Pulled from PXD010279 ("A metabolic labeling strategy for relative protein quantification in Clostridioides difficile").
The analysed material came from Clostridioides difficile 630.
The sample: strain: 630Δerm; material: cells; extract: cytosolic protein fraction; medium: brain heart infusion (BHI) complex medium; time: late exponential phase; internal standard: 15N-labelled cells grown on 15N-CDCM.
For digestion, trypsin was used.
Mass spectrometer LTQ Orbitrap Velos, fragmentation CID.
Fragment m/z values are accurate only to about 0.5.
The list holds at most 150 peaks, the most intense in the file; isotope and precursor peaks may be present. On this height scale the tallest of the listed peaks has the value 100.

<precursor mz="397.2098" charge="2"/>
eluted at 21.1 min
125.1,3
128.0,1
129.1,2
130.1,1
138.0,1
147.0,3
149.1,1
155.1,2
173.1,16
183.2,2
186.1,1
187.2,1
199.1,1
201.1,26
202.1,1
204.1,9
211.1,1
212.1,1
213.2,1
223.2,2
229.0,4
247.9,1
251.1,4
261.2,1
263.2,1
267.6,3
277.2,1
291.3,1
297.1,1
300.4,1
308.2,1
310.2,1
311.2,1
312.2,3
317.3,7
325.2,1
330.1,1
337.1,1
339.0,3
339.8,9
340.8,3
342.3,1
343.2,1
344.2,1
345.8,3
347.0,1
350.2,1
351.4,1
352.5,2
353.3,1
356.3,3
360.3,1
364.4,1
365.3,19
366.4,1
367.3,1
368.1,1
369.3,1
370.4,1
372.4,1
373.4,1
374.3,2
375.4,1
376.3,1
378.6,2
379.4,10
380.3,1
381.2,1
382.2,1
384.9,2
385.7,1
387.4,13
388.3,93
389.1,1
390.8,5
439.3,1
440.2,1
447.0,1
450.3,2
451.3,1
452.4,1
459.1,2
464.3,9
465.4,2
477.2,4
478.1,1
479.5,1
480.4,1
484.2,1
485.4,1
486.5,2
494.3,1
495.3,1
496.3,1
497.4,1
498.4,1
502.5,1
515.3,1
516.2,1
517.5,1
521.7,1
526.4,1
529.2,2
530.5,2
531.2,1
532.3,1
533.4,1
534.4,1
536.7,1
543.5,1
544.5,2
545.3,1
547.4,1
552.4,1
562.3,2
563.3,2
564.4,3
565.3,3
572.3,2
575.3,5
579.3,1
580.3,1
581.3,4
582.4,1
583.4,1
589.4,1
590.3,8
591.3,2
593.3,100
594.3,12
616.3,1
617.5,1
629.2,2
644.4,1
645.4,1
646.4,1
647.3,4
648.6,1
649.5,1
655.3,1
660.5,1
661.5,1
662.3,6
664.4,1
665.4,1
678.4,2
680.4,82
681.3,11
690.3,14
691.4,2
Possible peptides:
  LSEM[Oxidation]LGK: secure
PTMs: oxidation on M4
Calculated monoisotopic mass: 792.4051 Da
Mass error: -0.1 ppm
Share of listed intensity explained: 65%
Cleavages seen: 6 of 6
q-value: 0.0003
Protein: Phosphoglycerate kinase (pgk, Q181T8)
Protein positions: 83-89
Species: Clostridioides difficile
Precursor neutral mass: 792.405 Da
Stretches of unproven order: none
Matched peaks: 147.0 -> y1; 204.1 -> y2; 317.3 -> y3; 464.3 -> y4; 593.3 -> y5; 680.4 -> y6; 201.1 -> b2; 477.2 -> b4; 590.3 -> b5; 647.3 -> b6; 129.1 -> y1-H2O; 575.3 -> y5-H2O; 662.3 -> y6-H2O; 183.2 -> b2-H2O; 312.2 -> b3-H2O; 173.1 -> a2; 562.3 -> a5; 388.3 -> precursor-H2O^2; 465.4 -> y4 isotope; 478.1 -> b4 isotope; 591.3 -> b5 isotope; 594.3 -> y5 isotope; 681.3 -> y6 isotope